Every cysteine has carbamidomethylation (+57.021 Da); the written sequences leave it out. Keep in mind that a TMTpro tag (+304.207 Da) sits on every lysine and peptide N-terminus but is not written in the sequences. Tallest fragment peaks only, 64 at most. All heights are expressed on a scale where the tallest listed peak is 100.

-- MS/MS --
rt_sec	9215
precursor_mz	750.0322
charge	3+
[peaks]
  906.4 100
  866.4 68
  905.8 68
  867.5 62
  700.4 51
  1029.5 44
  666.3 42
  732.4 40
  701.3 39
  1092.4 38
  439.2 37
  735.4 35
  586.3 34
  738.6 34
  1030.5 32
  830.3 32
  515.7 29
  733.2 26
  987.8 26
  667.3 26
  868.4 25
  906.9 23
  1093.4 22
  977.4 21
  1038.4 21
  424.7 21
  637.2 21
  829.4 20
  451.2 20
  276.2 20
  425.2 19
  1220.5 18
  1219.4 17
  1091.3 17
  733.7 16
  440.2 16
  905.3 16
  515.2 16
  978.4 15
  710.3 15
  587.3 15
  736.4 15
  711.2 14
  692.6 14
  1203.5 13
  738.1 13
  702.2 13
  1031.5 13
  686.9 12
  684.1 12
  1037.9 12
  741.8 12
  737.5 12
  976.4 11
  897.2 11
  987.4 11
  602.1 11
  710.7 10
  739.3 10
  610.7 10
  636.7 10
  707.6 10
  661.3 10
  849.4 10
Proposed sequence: DFVSLYQDFENFYTR 0.99
PTMs: only the fixed ones | Molecular formula: C99[13C]7H147N21[15N]2O31 | Calculated monoisotopic mass: 2247.0809 Da | Precursor mass error: -2.7 ppm | Explained intensity: 33% | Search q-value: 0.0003 | Source protein: Serine palmitoyltransferase 2 (SPTLC2, O15270) | Observed mass: 2247.075 Da | Stretches of unproven order: D1-V3, S4-L5, T14-R15
What each peak is:
- b5, 866.4
- y5, 700.4
- b6, 1029.5
- b3, 666.3
- y3, 439.2
- b4-H2O, 735.4
- y4, 586.3
- b6 M+1, 1030.5
- y6, 829.4
- y2, 276.2
- y9, 1219.4
- y8, 1091.3
- b12^2, 905.3
- b9^2, 710.3
- y4 M+1, 587.3
- b4-H2O M+1, 736.4
- y7, 976.4
- b8^2, 636.7

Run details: Species sampled: Homo sapiens. Sample details: strain: Ramos; material: cells; extract: streptavidin enrichment of probe-labelled proteins (protein-directed ABPP); method: TMT multiplex, MS3, Orbitrap; multiplexed conditions: DMSO or competitors FWG-1A, FWG-1B, FWG-2A, FWG-2B (50 µM, 3 h) followed by alkyne probes FWG-3A, FWG-3B, FWG-4A, FWG-4B (10 µM, 1 h); fraction: 09. Digestion enzyme: trypsin. Fragmentation | CID. Low-resolution MS/MS; allow 0.5 m/z on fragment masses.